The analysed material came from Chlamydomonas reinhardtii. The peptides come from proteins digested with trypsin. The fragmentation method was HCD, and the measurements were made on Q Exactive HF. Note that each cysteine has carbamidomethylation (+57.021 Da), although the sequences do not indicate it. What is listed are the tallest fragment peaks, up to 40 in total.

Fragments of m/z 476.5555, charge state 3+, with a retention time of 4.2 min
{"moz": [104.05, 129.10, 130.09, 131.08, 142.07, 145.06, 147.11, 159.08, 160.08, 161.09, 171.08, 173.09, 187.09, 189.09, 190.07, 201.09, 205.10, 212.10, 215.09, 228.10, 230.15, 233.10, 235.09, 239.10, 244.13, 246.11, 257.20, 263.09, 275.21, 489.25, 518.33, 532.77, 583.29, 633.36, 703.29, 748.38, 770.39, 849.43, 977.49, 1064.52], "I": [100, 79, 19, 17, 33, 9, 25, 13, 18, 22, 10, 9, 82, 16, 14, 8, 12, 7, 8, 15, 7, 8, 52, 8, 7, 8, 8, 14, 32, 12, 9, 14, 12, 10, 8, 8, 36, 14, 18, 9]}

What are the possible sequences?
MMTSGATDDKDKK
Certainty: near certain

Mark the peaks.
104.05 immonium M
129.10 y1-H2O
235.09 a2
275.21 y2
147.11 y1
161.09 int(TS-CO)
130.09 y1-NH3
977.49 y9
189.09 int(TS)
228.10 int(TSG-H2O)
849.43 y7
263.09 b2
532.77 y10(2+)
489.25 y9(2+)
205.10 int(MT-CO)
583.29 y11(2+)
171.08 int(TS-H2O)
633.36 y5
173.09 int(AT)
518.33 y4
1064.52 y10
145.06 int(SG)
748.38 y6
246.11 int(TSG)
233.10 int(MT)
257.20 y2-H2O
215.09 int(MT-H2O)
244.13 int(DK)

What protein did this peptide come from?
Calmodulin (P04352), residues 148 to 160.